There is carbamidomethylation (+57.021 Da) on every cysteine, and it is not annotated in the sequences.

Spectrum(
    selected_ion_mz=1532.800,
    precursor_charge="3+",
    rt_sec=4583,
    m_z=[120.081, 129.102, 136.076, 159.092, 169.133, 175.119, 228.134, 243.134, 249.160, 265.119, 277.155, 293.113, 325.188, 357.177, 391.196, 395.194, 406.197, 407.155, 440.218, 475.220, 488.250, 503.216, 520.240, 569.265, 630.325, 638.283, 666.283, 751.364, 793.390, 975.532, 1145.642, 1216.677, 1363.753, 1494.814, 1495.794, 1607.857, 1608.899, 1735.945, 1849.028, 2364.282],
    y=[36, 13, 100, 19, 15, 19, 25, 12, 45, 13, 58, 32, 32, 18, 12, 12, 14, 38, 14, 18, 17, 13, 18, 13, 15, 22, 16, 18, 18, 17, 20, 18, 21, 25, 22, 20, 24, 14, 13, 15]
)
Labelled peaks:
175.119,y1 +R
975.532,y7
1145.642,y9 +GL
1216.677,y10 +A
1363.753,y11 +F
1494.814,y12 +M
1607.857,y13 +L
1735.945,y14 +K
1849.028,y15 +I
277.155,b2 +YL
440.218,b3 +Y
569.265,b4 +E
666.283,b5-NH3
249.160,a2
228.134,int. NL
243.134,int. LE
265.119,int. YE-CO
293.113,int. YE
357.177,int. ENL
406.197,int. LYE
407.155,int. YEN
520.240,int. LYEN
120.081,immonium F
136.076,immonium Y
Top hit: YLYENLEESPVQ[+0.9840]YAAYVTVGGITSVIKLMFAGLFFLFFVR - 0.35; or YLYENLEESPVQYAAYVTVGGITSVIKLMFAGLFFLFFVR selected as M+1 - 0.30; or YLYEN[+0.9840]LEESPVQYAAYVTVGGITSVIKLMFAGLFFLFFVR - 0.25
Source protein: Saccharopine dehydrogenase-like oxidoreductase (SCCPDH, Q8NBX0)
Protein positions: 262-301

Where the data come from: This sample is of Homo sapiens origin. Experimental condition: material: ejaculated spermatozoa. Protease: trypsin. Which fragmentation method? HCD.